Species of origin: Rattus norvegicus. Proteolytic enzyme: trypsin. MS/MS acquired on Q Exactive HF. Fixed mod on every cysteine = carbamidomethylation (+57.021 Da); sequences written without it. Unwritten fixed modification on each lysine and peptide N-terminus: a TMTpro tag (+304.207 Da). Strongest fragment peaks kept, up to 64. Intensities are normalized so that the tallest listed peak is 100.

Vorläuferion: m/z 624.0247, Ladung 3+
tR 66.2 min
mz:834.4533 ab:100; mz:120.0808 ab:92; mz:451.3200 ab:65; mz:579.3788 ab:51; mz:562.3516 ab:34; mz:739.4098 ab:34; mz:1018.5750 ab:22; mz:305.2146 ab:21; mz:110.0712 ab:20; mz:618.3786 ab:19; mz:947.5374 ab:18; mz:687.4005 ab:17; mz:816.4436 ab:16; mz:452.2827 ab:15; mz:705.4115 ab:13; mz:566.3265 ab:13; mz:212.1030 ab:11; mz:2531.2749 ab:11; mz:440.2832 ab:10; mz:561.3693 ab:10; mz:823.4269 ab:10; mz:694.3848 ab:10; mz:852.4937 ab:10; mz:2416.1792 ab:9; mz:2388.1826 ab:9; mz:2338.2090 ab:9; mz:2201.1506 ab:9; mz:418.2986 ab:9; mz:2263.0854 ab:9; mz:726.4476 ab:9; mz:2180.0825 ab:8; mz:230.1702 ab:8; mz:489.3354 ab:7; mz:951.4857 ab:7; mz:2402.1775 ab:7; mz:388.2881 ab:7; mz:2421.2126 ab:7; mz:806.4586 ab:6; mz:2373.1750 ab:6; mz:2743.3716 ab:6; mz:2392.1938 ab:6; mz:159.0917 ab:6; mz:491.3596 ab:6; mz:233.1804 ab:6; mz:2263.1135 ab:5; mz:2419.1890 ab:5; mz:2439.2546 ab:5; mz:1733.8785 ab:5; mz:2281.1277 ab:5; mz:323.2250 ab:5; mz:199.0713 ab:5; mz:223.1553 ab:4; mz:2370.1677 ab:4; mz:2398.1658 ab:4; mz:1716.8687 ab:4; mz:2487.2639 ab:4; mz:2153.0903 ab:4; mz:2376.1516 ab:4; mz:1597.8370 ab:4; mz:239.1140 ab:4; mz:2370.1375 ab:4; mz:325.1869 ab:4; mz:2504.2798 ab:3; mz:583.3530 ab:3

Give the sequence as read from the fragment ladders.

Given a precursor m/z of 624.0247 and a charge of 3+, the neutral mass equals 1869.052 Da.

y series, read from the C-terminus, beginning at water plus a proton (19.018):
y1 451.3200: +432.3022 = K(+304.21)
y2 579.3788: +128.0588 = Q
y3 739.4098: +160.0310 = C(+57.02)
y4 852.4937: +113.0839 = L/I
What is left from the last y ion to MH+: 1017.57 = an unread stretch

Take a proton (1.007) as the start and read the b series from the N-terminus:
b1 418.2986: +417.2913 = L/I with the terminal +304.21
b2 489.3354: +71.0368 = A
b3 618.3786: +129.0432 = E
b4 705.4115: +87.0329 = S
b5 834.4533: +129.0418 = E
b6 947.5374: +113.0841 = L/I
b7 1018.5750: +71.0376 = A

The spectrum matches LAESEIALCQK, whose calculated mass is 1869.053 Da. The ladders do not distinguish L from I.

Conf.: high
Peak annotations: intact tag at 305.2146, b1 at 418.2986, y1 at 451.3200, b2 at 489.3354, y2-H2O at 561.3693, y2-NH3 at 562.3516, y2 at 579.3788, b3 at 618.3786, b4-H2O at 687.4005, b4 at 705.4115, y3 at 739.4098, a5 at 806.4586, b5-H2O at 816.4436, b5 at 834.4533, y4 at 852.4937, b6 at 947.5374, b7 at 1018.5750